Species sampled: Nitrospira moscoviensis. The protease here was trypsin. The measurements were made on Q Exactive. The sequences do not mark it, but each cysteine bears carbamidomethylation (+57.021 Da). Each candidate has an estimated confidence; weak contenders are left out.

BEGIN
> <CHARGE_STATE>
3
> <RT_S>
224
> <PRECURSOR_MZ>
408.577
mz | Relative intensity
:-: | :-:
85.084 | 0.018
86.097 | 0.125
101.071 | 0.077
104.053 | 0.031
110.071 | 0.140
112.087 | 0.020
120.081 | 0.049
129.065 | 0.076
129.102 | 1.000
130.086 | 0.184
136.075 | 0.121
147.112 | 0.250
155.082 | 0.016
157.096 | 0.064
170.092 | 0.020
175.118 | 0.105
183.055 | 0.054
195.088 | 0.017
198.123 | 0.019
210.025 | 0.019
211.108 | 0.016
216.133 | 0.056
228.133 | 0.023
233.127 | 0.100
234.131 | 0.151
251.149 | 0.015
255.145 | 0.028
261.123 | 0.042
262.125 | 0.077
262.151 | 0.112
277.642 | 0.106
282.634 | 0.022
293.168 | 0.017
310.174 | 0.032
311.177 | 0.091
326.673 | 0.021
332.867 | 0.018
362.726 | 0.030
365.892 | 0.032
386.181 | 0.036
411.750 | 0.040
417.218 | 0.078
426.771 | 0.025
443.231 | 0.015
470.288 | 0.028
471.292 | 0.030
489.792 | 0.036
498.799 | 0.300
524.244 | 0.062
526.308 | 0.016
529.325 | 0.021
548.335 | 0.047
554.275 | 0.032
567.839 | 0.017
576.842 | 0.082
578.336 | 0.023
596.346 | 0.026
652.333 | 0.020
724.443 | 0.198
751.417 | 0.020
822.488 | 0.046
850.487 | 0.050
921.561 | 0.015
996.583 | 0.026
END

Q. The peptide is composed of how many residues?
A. 13 residues.

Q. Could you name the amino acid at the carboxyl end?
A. The residue is lysine (K).

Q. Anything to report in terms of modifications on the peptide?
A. No, nothing to report.

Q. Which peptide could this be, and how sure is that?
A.
1) AGVGSKPRPAGVK - 99%

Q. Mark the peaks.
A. 101.071 = a2, 112.087 = imm. R-NH3, 129.065 = b2, 129.102 = y1-H2O, 130.086 = y1-NH3, 147.112 = y1, 228.133 = b3, 332.867 = y10+++, 362.726 = y7++, 365.892 = y11+++, 426.771 = y8++, 470.288 = y9++, 471.292 = y5, 489.792 = y10-H2O++, 498.799 = y10++, 548.335 = y11++, 567.839 = y12-H2O++, 576.842 = y12++, 578.336 = int(PRPAGV), 724.443 = y7, 822.488 = a9, 850.487 = b9, 921.561 = y9-H2O, 996.583 = y10